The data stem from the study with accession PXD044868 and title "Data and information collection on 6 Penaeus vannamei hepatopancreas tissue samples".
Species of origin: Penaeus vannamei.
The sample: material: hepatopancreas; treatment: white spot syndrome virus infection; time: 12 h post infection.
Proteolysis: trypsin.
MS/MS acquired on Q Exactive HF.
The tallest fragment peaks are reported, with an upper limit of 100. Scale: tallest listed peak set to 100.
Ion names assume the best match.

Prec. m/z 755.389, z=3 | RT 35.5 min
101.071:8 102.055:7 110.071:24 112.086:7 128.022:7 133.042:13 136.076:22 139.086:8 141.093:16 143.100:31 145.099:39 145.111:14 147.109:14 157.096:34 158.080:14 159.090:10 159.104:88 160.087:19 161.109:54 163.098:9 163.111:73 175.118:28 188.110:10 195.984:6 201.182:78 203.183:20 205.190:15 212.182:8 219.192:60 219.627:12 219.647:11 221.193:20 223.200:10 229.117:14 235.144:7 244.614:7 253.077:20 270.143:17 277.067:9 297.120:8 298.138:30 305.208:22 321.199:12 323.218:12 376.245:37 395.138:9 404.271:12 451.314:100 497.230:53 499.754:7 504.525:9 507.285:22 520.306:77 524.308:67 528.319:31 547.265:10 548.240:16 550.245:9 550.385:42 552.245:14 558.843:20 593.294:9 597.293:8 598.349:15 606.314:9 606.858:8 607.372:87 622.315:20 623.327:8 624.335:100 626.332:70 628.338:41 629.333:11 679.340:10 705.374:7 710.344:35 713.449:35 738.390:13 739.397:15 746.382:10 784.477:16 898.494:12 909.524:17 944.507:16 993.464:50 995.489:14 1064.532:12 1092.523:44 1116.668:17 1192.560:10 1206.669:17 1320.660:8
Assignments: y1 at 451.314, y2 at 550.385, y3 at 713.449, y4 at 784.477, y5 at 944.507, b1 at 376.245, b2 at 507.285, b3 at 622.315, b4 at 679.340, b7 at 993.464, b8 at 1092.523, b10 at 1320.660, a8 at 1064.532, imm(Q) at 101.071, imm(E) at 102.055, imm(C(cam)) at 133.042, imm(Y) at 136.076
Call: (itraq8)-AMN(deam)GEQGVVEC(cam)AYVK(itraq8) [99%]
Modifications: an iTRAQ 8-plex tag on the N-terminus, deamidation on N3, carbamidomethylation on C11 and an iTRAQ 8-plex tag on K15 | Calculated mass: 2263.1438 Da | Source protein: Malate dehydrogenase (C7M84_009706, A0A423T5Y1) | Taxon: Penaeus vannamei